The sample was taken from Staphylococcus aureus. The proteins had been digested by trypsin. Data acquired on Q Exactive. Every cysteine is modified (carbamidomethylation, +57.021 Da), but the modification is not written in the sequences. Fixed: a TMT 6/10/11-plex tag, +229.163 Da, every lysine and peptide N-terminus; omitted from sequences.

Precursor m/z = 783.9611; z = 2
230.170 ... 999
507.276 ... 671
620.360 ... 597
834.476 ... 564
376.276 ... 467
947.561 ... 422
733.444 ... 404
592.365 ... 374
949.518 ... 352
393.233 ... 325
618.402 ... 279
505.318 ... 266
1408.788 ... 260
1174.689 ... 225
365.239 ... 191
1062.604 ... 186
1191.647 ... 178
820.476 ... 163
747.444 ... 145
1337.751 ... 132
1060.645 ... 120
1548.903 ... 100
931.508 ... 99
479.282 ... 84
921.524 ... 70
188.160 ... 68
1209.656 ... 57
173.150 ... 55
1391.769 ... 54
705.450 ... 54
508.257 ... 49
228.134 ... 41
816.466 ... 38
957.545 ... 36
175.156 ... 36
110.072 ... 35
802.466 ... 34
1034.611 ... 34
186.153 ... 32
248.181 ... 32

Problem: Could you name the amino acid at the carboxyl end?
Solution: Lysine, K.

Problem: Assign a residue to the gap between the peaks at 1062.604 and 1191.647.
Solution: For a gap of 129.043, the match is glutamate (E), with residue mass 129.043.

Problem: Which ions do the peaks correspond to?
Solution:
y1 +K	376.276
y2 +E	505.318
y3 +I	618.402
y4 +E	747.444
y5 +S	834.476
y6 +I	947.561
y7 +I	1060.645
y8 +N	1174.689
b1 +Y	393.233
b2 +N	507.276
b3 +I	620.360
b4 +I	733.444
b5 +S	820.476
b6 +E	949.518
b7 +I	1062.604
b8 +E	1191.647
y5-H2O	816.466
b5-H2O	802.466
b6-H2O	931.508
a1	365.239
a2	479.282
a3	592.365
a4	705.450
a6	921.524
a7	1034.611
internal-NI	228.134
intact tag	230.170

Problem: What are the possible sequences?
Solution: YNIISEIEK, probability 0.99

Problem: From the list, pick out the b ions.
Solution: b1, b2, b3, b4, b5, b6, b7 and b8.

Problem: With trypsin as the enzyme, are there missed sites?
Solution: The peptide contains none.

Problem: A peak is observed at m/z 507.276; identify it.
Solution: Ion b2 is the peak at m/z 507.276: the first 2 residues (YN), charge 1+.